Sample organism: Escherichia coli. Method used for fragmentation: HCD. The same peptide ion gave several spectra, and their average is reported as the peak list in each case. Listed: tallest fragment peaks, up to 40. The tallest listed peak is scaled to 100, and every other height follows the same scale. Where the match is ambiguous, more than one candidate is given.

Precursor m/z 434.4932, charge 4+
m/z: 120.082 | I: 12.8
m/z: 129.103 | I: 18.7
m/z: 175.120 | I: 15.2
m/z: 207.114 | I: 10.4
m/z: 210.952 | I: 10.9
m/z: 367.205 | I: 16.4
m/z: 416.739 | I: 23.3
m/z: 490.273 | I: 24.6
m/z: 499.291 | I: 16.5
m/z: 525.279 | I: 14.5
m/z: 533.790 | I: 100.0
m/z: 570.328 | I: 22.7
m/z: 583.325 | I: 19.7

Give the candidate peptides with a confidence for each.
  KLQEAVSFVHQHRR [secure, 99%]

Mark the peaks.
533.790 -> y_8(2+), 490.273 -> y_7(2+), 416.739 -> y_6(2+), 570.328 -> b_5, 583.325 -> y_9(2+), 499.291 -> b_4, 367.205 -> y_5(2+), 175.120 -> y_1, 525.279 -> y_8-NH3(2+), 120.082 -> imm(F)